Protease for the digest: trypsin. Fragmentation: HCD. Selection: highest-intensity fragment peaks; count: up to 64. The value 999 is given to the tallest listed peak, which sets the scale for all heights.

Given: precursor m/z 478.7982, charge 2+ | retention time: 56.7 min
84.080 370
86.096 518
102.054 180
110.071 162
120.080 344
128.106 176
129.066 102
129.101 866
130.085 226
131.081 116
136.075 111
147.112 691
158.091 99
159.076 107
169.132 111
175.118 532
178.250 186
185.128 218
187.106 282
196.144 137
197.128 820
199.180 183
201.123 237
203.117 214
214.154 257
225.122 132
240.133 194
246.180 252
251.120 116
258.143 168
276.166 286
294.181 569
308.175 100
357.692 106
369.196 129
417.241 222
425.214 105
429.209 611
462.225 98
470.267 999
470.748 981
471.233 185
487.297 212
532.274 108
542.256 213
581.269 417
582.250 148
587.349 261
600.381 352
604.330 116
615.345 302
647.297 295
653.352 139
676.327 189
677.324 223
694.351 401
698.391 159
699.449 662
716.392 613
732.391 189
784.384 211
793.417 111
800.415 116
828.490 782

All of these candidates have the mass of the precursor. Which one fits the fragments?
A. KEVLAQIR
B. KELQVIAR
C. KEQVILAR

Answer: A, KEVLAQIR. Tally of matched b and y ions: 6 for A, 4 for B and 4 for C.

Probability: 99%
Identified fragments:
84.080 K-NH3 immonium
86.096 L/I immonium
102.054 E immonium
158.091 y1-NH3
175.118 y1
240.133 b2-H2O
258.143 b2
470.267 y4-NH3
487.297 y4
600.381 y5
699.449 y6
828.490 y7